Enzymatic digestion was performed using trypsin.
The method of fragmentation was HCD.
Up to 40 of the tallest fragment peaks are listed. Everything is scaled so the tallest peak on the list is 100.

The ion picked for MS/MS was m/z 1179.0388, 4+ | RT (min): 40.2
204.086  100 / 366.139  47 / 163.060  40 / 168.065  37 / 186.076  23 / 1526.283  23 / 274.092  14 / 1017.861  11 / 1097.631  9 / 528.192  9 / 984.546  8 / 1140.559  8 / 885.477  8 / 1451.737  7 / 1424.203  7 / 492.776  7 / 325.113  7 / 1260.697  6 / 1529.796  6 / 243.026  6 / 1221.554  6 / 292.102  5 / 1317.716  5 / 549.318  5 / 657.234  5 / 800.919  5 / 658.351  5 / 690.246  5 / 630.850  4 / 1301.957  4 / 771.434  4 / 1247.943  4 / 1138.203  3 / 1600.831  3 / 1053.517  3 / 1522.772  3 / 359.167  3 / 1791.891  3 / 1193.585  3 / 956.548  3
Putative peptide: RSDSVILNVLYGPDAPTISPLNTSYR carrying about 1865 Da of N-glycan of unsettled composition
Estimated confidence: fairly high
Precursor neutral mass: 4712.126 Da
Annotation:
359.167 b3+
658.351 b6+
771.434 b7+
885.477 b8+
984.546 b9+
492.776 b9++
1097.631 b10+
549.318 b10++
1260.697 b11+
630.850 b11++
1317.716 b12+
1529.796 b14+
1600.831 b15+
800.919 b15++
956.548 a9+
168.065 oxonium HexNAc-2H2O
186.076 oxonium HexNAc-H2O
204.086 oxonium HexNAc
366.139 oxonium HexHexNAc
528.192 oxonium Hex2HexNAc
1017.861 Y1+++
1193.585 Y4+++
1526.283 Y1++